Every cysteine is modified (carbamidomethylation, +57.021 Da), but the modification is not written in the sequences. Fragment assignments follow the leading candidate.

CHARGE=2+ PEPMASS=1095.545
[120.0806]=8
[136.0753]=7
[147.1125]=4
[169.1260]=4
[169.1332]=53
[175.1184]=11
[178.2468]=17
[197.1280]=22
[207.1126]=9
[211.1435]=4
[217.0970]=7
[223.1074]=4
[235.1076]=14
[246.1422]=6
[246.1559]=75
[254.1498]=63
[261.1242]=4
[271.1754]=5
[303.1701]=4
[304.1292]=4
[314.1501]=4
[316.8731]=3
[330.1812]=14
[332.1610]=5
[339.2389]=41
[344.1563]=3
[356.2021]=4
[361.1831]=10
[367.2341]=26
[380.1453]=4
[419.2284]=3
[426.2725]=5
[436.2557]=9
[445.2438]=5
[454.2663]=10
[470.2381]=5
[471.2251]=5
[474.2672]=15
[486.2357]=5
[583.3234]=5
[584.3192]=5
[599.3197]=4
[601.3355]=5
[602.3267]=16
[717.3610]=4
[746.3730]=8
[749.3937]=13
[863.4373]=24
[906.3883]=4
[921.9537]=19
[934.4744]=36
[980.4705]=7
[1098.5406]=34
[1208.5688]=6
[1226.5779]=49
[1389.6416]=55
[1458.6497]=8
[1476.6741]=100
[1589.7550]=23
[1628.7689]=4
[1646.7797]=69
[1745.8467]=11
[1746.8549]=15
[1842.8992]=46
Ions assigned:
175.1184 y1 +R
246.1559 y2 +A
361.1831 y3 +D
474.2672 y4 +L
602.3267 y5 +Q
749.3937 y6 +F
863.4373 y7 +N
934.4744 y8 +A
1226.5779 y10 +EY
1389.6416 y11 +Y
1476.6741 y12 +S
1589.7550 y13 +L
1646.7797 y14 +G
1745.8467 y15 +V
1842.8992 y16 +P
921.9537 y16(2+)
235.1076 b2 +FS
445.2438 b4 +IP
601.3355 b6 +VG
344.1563 y3-NH3
584.3192 y5-H2O
1208.5688 y10-H2O
1628.7689 y14-H2O
217.0970 b2-H2O
330.1812 b3-H2O
583.3234 b6-H2O
207.1126 a2
169.1332 PV-CO internal
197.1280 PV internal
211.1435 IP internal
254.1498 PVG internal
367.2341 IPVG internal
380.1453 SYE internal
454.2663 PVGLS internal
120.0806 Imm-F
136.0753 Imm-Y
1746.8549 y15 iso1
Proposed sequence: FSIPVGLSYEYANFQLDAR, 99%
PTMs: none
Formula: C102H148N24O30
Monoisotopic mass: 2189.0793 Da
Bond coverage: 16 of 18
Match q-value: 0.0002
Peptide ends: one end was not made by the enzyme
Order taken from the database: F1-S2, E10-Y11

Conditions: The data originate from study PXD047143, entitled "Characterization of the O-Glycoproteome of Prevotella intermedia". The sample was taken from Prevotella intermedia ATCC 25611 = DSM 20706. Proteins were subjected to digestion with trypsin. Instrument | Orbitrap Fusion Lumos.